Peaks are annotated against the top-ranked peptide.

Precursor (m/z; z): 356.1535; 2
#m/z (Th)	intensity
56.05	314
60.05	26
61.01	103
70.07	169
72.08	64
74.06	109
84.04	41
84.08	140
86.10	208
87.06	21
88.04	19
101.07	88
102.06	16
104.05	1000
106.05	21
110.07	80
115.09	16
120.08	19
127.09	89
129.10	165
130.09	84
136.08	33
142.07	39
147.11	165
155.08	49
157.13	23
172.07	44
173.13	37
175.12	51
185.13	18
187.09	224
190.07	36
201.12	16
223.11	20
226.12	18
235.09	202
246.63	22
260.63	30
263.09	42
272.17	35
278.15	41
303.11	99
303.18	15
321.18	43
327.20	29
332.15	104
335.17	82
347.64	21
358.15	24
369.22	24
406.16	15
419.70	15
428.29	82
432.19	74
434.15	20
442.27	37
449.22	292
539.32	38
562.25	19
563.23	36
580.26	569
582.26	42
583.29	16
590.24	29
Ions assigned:
| m/z | ion |
|---|---|
| 147.11 | y1 |
| 278.15 | y2 |
| 335.17 | y3 |
| 449.22 | y4 |
| 580.26 | y5 |
| 263.09 | b2 |
| 434.15 | b4 |
| 129.10 | y1-H2O |
| 130.09 | y1-NH3 |
| 432.19 | y4-NH3 |
| 563.23 | y5-NH3 |
| 235.09 | a2 |
| 347.64 | precursor-NH3²⁺ |
| 172.07 | int(NG) |
| 303.11 | int(MNG) |
| 84.08 | K-NH3 immonium |
| 87.06 | N immonium |
| 104.05 | M immonium |
Proposed sequence: MMNGMK (99%)
Modifications: none | Source protein: Heterogeneous nuclear ribonucleoprotein M (HNRNPM, P52272) | Location: 711-716 | Protein's organism: Homo sapiens | Observed mass: 710.292 Da

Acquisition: Sample: Homo sapiens. Recorded for this sample: material: glioblastoma cell line cells. Ion dissociation was performed by HCD.